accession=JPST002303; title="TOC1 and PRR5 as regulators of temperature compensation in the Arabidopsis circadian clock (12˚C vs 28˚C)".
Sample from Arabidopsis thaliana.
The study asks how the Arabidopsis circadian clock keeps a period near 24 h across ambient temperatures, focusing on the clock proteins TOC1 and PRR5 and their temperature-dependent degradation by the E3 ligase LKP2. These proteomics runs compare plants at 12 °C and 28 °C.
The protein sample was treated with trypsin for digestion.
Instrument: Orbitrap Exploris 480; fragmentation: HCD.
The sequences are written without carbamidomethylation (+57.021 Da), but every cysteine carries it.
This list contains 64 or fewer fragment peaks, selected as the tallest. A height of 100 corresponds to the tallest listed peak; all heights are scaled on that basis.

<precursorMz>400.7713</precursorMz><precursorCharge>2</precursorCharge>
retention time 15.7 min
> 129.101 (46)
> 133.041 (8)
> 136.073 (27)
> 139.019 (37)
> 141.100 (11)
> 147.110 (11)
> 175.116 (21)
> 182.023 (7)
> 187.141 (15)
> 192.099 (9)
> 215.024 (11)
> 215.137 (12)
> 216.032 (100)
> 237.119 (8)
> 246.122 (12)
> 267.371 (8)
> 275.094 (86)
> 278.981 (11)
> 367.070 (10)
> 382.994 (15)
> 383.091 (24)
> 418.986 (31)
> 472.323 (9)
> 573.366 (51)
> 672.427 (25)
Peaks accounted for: 175.12 y1 +R, 472.32 y4 +ILA, 573.37 y5 +T, 672.43 y6 +V
Likeliest peptide: KVTILAR (confidence 98%)
PTMs: none
Precursor error: +0.1 ppm
Matched intensity: 18%
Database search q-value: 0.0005
Neutral mass: 799.528 Da